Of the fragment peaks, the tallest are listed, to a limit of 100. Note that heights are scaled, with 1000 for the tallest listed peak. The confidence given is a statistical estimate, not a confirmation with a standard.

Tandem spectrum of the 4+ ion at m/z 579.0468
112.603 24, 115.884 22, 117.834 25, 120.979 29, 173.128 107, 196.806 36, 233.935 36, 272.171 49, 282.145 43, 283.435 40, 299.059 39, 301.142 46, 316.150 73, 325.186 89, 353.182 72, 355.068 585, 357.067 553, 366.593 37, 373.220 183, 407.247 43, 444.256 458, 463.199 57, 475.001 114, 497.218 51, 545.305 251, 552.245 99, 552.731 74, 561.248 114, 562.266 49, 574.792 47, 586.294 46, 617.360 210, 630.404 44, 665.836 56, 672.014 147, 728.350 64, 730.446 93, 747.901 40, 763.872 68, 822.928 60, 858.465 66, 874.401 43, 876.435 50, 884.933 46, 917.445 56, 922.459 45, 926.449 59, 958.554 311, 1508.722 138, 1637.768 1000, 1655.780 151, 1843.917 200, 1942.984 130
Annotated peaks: {"b16-H2O": 1637.768, "y4": 444.256, "y5": 545.305, "y17": 1843.917, "y3": 373.220, "b16": 1655.780, "y19³⁺": 672.014, "b15-H2O": 1508.722, "y18": 1942.984, "b4-H2O": 353.182, "b15²⁺": 763.872, "y8": 858.465, "b14²⁺": 728.350, "b18-H2O²⁺": 926.449, "y12²⁺": 665.836, "y2": 272.171, "precursor-NH3⁴⁺": 574.792, "b17²⁺": 884.933, "y17²⁺": 922.459, "b3-H2O": 282.145}
Rank 1: EGLAVAEEALVDHVAELTATPR plus a sodium ion in place of a proton (+21.982 Da), site not determined
How sure: 90%
Taxon: Homo sapiens
Observed mass: 2312.158 Da

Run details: The sample is from Homo sapiens. Experimental condition: strain: Jurkat T cells with Raji B cells; material: cell lysate; extract: Strep-Tactin affinity purification of PD-1 complexes. Enzyme: trypsin. The data come from Orbitrap Fusion Lumos. Peaks come from MaxQuant's processed lists, in which most multiply charged fragments are given as 1+.